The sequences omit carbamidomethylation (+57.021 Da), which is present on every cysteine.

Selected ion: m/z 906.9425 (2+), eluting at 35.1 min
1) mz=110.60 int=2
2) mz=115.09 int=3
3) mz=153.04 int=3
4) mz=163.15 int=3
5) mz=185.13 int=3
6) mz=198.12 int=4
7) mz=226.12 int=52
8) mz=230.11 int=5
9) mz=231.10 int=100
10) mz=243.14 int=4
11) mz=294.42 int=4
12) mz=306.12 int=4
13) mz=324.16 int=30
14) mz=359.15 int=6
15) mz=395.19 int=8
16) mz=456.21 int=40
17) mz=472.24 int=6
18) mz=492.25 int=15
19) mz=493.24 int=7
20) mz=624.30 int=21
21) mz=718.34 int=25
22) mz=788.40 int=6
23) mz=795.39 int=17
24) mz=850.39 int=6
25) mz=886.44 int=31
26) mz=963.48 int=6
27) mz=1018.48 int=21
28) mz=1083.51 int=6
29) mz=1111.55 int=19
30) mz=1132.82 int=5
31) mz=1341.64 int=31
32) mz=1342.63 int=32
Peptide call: LESAAPPEPAPEPAPQPD
Confidence: probable
Close rivals: n/a
Modified residues: none | Theoretical neutral mass: 1811.8578 Da | Precursor mass error: +7.0 ppm | Intensity explained: 71% | Bonds covered: 8 of 17 | Species: Homo sapiens | Order not fixed by the main ion series: L1-E2, S3-A5, P6-E8, P9-A10, P11-E12, P13-A14, P17-D18
Peak labels: {"198.12": "internal PQ-CO", "226.12": "internal PQ", "230.11": "internal SAA", "231.10": "y2", "243.14": "b2", "324.16": "internal PPE", "359.15": "y3", "395.19": "internal APPE", "456.21": "y4", "472.24": "b5", "492.25": "internal PPEPA", "624.30": "y6", "795.39": "b8", "850.39": "y8", "963.48": "b10", "1018.48": "y10", "1341.64": "y13"}

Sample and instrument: Species of origin: Homo sapiens. How were the ions fragmented? By HCD.